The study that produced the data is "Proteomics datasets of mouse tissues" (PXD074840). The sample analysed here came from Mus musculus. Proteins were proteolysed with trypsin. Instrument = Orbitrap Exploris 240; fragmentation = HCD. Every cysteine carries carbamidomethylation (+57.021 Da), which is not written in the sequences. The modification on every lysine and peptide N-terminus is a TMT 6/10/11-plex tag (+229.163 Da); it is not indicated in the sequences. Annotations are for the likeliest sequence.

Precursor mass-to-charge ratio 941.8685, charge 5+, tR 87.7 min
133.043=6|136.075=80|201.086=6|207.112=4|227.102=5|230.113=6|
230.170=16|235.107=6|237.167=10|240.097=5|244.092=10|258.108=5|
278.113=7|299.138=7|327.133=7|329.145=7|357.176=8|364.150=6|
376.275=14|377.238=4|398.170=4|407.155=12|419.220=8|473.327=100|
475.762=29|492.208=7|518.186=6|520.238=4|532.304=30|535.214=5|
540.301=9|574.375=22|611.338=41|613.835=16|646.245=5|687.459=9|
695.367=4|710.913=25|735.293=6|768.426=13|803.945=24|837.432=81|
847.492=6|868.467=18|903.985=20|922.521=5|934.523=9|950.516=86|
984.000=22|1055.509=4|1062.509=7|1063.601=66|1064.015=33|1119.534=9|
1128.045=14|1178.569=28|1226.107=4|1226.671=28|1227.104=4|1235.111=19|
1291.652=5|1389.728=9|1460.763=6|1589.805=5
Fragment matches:
y1+ +K 376.28
y2+ +P 473.33
y2++ 237.17
y3+ +T 574.38
y4+ +L 687.46
y5+ +C 847.49
y6+ +S 934.52
y8++ +KE 710.91
y9++ +D 768.43
y10++ +A 803.95
y11++ +E 868.47
y12++ +A 903.99
y13++ +C 984.00
y14++ +C 1064.02
y15++ +Q 1128.05
y16++ +T 1178.57
y17++ +L 1235.11
y18++ +I 1291.65
b1+ +F 377.24
b2+ +Y 540.30
b3+ +A 611.34
b5+ +PE 837.43
b6+ +L 950.52
b7+ +L 1063.60
b8+ +Y 1226.67
b9+ +Y 1389.73
b10+ +A 1460.76
b11+ +E 1589.81
y14-NH3++ 1055.51
y15-NH3++ 1119.53
y17-H2O++ 1226.11
a6+ 922.52
int(AE) 201.09
int(YA-CO) 207.11
int(PE) 227.10
int(TQ) 230.11
int(YA) 235.11
int(EQ-H2O) 240.10
int(NE) 244.09
int(EQ) 258.11
int(YN) 278.11
int(YY-CO) 299.14
int(YY) 327.13
int(AEQ) 329.15
int(NEI) 357.18
int(YAE) 364.15
int(YYA) 398.17
int(YNE) 407.16
int(YAEQ) 492.21
int(YNEI) 520.24
int(EQYN) 535.21
imm C(cam) 133.04
imm Y 136.08
intact tag 230.17
First choice: FYAPELLYYAEQYNEILTQCCAEADKESCLTPK
Estimated probability: 99%
Mods: only the fixed ones
Calculated mass: 4704.3046 Da
Precursor error: +0.3 ppm
Cleavages seen: 27 of 32
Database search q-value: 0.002
Protein match: Albumin (Alb, P07724)
Specificity: one end was not made by the enzyme